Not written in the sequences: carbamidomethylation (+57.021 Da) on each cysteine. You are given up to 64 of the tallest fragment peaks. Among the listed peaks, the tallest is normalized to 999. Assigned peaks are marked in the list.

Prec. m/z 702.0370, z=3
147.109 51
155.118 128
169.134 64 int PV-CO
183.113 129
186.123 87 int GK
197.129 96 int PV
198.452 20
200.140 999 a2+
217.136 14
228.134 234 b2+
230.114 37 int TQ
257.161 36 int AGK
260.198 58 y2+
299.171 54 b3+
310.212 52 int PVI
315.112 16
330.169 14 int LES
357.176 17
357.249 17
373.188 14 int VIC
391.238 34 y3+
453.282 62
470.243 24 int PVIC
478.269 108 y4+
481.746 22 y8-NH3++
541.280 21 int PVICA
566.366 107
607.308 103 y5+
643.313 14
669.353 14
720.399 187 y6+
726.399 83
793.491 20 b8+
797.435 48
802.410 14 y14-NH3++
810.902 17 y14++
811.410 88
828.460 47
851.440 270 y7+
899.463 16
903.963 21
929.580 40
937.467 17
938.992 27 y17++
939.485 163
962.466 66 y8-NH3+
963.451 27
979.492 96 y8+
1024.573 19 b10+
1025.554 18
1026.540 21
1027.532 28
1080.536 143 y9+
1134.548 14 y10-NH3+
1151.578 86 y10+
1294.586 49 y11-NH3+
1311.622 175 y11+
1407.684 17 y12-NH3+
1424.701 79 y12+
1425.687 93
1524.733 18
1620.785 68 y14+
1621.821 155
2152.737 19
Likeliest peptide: NIAGKPVICATQMLESMIK
Confidence: high, 99%
PTMs: only the fixed ones
Elemental formula: C90H158N24O27S3
Calculated mass: 2103.0890 Da
Share of listed intensity explained: 70%
Bond coverage: 14 of 18
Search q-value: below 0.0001
Order not shown by the fragments: N1-I2, G4-K5, P6-V7, I18-K19

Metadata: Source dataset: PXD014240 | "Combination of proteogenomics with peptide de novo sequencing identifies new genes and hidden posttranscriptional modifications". Species sampled: Sordaria macrospora. Conditions of this sample: strain: R19027 (wild type); genotype: wild type; genome: PRJNA391581; material: mycelium; time: 7 days; medium: BMM liquid medium; method: trypsin digestion, pH 8. Enzyme: trypsin.